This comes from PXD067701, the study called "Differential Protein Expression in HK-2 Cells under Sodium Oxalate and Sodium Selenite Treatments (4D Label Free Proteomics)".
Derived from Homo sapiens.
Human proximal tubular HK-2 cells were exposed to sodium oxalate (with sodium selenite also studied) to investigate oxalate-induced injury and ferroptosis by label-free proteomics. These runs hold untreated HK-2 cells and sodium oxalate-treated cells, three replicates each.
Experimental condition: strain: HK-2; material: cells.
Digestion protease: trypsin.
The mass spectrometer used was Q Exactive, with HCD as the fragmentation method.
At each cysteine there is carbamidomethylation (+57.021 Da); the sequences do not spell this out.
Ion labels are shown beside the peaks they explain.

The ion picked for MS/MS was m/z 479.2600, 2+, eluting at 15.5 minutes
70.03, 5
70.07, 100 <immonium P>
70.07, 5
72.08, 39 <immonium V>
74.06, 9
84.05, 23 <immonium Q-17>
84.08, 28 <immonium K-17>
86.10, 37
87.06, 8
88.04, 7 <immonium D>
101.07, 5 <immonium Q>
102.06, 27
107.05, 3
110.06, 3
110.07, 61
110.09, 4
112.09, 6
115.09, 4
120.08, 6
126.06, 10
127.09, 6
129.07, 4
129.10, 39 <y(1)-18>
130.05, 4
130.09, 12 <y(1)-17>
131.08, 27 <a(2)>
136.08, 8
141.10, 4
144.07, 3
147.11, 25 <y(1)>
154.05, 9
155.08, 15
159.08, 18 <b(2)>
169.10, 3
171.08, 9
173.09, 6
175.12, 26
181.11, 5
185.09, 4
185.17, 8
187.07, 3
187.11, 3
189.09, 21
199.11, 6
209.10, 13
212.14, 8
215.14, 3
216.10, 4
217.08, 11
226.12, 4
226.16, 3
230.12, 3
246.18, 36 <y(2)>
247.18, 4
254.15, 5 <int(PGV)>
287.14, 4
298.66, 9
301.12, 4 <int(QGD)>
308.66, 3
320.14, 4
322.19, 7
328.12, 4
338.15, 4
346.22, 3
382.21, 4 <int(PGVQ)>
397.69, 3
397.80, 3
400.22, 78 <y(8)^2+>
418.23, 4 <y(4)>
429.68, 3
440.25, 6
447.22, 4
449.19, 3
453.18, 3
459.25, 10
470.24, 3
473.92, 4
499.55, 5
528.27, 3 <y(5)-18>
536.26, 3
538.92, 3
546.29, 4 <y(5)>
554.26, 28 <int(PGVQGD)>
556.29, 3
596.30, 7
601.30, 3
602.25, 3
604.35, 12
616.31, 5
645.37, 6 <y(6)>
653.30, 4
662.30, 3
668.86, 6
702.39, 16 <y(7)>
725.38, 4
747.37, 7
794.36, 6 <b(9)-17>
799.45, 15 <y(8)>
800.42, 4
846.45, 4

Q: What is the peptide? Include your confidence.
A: SAPGVQGDVK
Posterior probability: 0.99
Lower-ranked matches: none close